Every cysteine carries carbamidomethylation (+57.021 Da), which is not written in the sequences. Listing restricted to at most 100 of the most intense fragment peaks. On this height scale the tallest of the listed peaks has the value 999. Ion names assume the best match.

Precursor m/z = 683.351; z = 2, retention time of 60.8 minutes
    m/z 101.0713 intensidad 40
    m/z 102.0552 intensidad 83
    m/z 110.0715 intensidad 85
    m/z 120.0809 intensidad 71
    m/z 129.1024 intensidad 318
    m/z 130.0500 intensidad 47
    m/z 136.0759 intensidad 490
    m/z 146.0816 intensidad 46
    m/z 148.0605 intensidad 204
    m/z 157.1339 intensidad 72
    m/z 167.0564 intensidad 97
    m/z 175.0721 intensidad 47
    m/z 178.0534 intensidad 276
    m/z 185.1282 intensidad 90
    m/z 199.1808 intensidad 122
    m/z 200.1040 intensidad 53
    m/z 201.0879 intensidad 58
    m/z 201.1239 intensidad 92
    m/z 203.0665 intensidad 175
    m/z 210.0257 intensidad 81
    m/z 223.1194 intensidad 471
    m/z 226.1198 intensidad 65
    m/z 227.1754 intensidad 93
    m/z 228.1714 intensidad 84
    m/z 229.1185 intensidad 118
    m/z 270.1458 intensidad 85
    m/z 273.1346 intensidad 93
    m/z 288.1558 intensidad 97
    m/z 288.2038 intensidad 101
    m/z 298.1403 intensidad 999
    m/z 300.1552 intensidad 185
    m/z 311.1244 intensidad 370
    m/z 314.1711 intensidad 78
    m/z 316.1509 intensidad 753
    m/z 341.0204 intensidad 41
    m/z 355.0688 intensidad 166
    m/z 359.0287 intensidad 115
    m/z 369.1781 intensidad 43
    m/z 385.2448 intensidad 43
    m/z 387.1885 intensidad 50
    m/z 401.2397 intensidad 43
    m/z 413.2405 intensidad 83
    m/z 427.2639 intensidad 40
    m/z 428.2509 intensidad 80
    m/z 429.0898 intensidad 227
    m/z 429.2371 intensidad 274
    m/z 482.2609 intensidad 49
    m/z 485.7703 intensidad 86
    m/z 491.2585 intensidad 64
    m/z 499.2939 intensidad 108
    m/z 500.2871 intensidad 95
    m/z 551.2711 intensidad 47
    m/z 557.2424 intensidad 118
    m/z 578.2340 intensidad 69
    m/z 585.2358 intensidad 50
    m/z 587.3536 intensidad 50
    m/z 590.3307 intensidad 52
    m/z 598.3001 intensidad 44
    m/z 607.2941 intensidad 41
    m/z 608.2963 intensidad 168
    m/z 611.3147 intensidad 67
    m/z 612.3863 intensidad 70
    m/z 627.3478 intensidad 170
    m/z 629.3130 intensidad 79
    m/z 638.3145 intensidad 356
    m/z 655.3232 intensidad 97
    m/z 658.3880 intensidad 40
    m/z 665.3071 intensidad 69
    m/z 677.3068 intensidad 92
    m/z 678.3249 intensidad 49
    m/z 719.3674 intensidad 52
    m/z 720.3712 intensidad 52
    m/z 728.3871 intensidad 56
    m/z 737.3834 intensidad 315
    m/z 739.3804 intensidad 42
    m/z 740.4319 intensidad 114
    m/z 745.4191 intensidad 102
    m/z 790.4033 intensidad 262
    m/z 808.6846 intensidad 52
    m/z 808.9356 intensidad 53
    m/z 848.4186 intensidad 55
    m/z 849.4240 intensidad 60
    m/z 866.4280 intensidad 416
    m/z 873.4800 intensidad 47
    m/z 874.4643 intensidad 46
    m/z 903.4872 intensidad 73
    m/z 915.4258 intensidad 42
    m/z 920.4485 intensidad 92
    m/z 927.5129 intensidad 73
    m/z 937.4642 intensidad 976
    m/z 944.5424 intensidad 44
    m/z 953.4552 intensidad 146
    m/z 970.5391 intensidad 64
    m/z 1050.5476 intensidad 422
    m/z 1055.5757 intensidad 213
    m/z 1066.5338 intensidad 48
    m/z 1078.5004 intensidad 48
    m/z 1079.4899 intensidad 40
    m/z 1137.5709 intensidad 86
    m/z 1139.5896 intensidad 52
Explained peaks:
* 148.0605 = y1
* 311.1244 = y2
* 638.3145 = y5
* 737.3834 = y6
* 866.4280 = y7
* 937.4642 = y8
* 1050.5476 = y9
* 203.0665 = b2
* 316.1509 = b3
* 429.2371 = b4
* 629.3130 = b6
* 728.3871 = b7
* 927.5129 = b9
* 1055.5757 = b10
* 130.0500 = y1-H2O
* 719.3674 = y6-H2O
* 848.4186 = y7-H2O
* 298.1403 = b3-H2O
* 482.2609 = b5-H2O
* 175.0721 = a2
* 288.1558 = a3
* 401.2397 = a4
* 157.1339 = int IA-CO
* 185.1282 = int IA
* 199.1808 = int II-CO
* 200.1040 = int AQ
* 201.0879 = int AE
* 201.1239 = int SI
* 227.1754 = int II
* 228.1714 = int VK
* 229.1185 = int EV
* 300.1552 = int AEV
* 314.1711 = int IAE
* 385.2448 = int SIIA
* 413.2405 = int IAEV
* 427.2639 = int VKAQ
* 428.2509 = int AEVK
* 491.2585 = int KAQY
* 101.0713 = Imm-Q
* 102.0552 = Imm-E
* 136.0759 = Imm-Y
Ranking:
#1 DSIIAEVKAQYE: 99%
Mods: none
Formula: C60H96N14O22
Calculated monoisotopic mass: 1364.6824 Da
Share of listed intensity explained: 59%
Observed mass: 1364.687 Da
Order not shown by the fragments: D1-S2, K8-A9

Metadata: The origin of the sample is Homo sapiens. Lysates: urea lysis, methanol/chloroform peptide extraction; supernatants acidified. Reduction/alkylation, Oasis HLB SPE. Nano-LC C18 (Poroshell 50 cm), 95 min gradient, Orbitrap Exploris 480 DDA, stepped HCD. Conditions of this sample: genotype: wild type. Keep in mind that nobody digested this sample with a protease before measuring it. Instrument = Orbitrap Exploris 480.